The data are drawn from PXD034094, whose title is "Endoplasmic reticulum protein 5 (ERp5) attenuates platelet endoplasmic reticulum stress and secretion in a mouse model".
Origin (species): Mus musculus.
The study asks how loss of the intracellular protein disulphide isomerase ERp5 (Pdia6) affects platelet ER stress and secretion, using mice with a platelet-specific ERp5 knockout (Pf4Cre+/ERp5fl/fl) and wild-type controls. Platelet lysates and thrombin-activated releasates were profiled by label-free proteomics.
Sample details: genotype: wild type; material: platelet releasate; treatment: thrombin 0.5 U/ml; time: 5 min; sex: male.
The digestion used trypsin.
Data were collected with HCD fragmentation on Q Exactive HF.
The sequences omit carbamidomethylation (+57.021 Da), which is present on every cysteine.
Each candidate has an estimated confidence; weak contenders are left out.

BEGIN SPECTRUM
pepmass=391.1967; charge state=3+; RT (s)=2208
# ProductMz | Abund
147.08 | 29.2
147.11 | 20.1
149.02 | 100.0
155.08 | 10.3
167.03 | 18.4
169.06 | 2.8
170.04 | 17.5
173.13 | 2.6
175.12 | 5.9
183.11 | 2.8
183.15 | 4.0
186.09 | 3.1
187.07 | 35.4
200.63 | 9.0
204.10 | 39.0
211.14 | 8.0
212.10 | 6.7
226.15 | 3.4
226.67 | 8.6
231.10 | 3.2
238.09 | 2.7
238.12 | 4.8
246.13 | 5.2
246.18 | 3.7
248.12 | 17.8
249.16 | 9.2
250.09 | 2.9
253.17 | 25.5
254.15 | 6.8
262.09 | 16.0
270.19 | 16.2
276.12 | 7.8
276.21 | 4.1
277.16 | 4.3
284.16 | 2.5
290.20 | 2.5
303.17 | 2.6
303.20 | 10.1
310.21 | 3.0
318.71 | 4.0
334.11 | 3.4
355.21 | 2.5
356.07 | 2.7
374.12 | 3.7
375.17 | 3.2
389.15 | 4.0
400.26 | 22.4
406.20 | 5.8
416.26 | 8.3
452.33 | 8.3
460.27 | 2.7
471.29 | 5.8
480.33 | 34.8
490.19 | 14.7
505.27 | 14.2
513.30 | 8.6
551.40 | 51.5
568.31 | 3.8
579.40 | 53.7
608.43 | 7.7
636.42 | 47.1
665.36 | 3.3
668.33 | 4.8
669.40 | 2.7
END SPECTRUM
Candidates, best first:
1. TCLDPNAPGVK | probable
Modified residues: only the fixed ones; Chemical formula: C49H82N14O17S; Matched intensity: 14%; Bond coverage: 8 of 10; Protein match: Chemokine subfamily B Cys-X-Cys (Ppbp, Q9EQI5); Taxon: Mus musculus; Observed mass: 1170.568 Da
Ions assigned: {"147.11": "y1", "246.18": "y2", "303.20": "y3", "400.26": "y4", "200.63": "y4²⁺", "471.29": "y5", "262.09": "b2", "375.17": "b3", "490.19": "b4", "568.31": "y6-NH3", "665.36": "y7-NH3"}
Probable second peptide in the scan: IRPLVGQ, 2+, precursor 391.75. Ions: y1 147.08, y2 204.10, b2 270.19, y3 303.17, b4 480.33, y5 513.30, b5 579.40, b6 636.42, y6 669.40